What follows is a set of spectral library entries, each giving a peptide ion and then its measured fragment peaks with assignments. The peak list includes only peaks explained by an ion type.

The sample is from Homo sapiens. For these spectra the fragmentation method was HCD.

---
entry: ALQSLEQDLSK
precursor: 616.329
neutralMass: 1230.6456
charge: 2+
m_z: [129.102, 130.086, 147.113, 157.133, 173.128, 185.128, 198.087, 201.123, 216.098, 234.144, 242.150, 243.134, 244.093, 313.188, 347.228, 382.208, 400.219, 462.255, 486.216, 515.264, 524.267, 590.317, 701.347, 719.356, 832.441, 901.456, 919.471, 1029.514, 1030.509, 1047.533]
abundance: [12, 3, 13, 69, 8, 32, 3, 4, 7, 18, 8, 8, 3, 13, 11, 9, 7, 18, 3, 60, 4, 31, 15, 46, 24, 7, 100, 9, 30, 22]
assignment: ["y1-H2O", "y1-NH3", "y1", "a2", "internal SL-CO", "b2", "internal QS-H2O", "internal SL", "internal QS", "y2", "internal LQ", "internal LE", "internal QD", "b3", "y3", "b4-H2O", "b4", "y4", "internal LEQD", "y9-H2O++", "y9++", "y5", "y6-H2O", "y6", "y7", "y8-H2O", "y8", "y9-H2O", "y9-NH3", "y9"]
How sure: 0.99

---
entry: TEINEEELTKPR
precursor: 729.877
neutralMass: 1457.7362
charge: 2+
m_z: [175.120, 200.141, 203.103, 213.087, 228.136, 231.099, 272.173, 344.182, 373.136, 400.269, 458.224, 501.318, 558.292, 606.322, 614.398, 614.835, 721.359, 743.449, 855.454, 872.484, 1001.534, 1098.548, 1115.583, 1228.660]
abundance: [24, 4, 36, 10, 11, 100, 63, 4, 6, 10, 6, 35, 21, 7, 23, 68, 26, 36, 9, 53, 35, 10, 63, 30]
assignment: ["y1", "internal IN-CO", "a2", "b2-H2O", "internal IN", "b2", "y2", "b3", "internal NEE", "y3", "b4", "y4", "y9++", "y10-NH3++", "y5", "y10++", "precursor-NH3++", "y6", "y7-NH3", "y7", "y8", "y9-NH3", "y9", "y10"]
How sure: 0.99

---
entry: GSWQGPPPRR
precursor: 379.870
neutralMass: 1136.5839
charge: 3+
m_z: [112.087, 117.067, 127.087, 145.061, 155.082, 159.092, 175.120, 246.125, 263.168, 274.120, 303.182, 311.695, 313.131, 315.146, 340.205, 373.867, 395.722, 404.235, 411.248, 428.275, 488.760, 497.275, 508.303, 525.329, 605.356, 622.380, 662.377, 679.402]
abundance: [4, 11, 10, 10, 6, 70, 28, 7, 7, 4, 4, 22, 11, 6, 100, 6, 78, 69, 8, 6, 8, 56, 12, 12, 3, 4, 5, 8]
assignment: ["imm R-NH3", "a2", "internal GP-CO", "b2", "internal GP", "imm W", "y1", "internal SW-CO", "y4++", "internal SW", "y5-NH3++", "y5++", "b3-H2O", "internal WQ", "y6++", "precursor-H2O+++", "y7-NH3++", "y7++", "y3-NH3", "y3", "y8-NH3++", "y8++", "y4-NH3", "y4", "y5-NH3", "y5", "y6-NH3", "y6"]
How sure: 0.99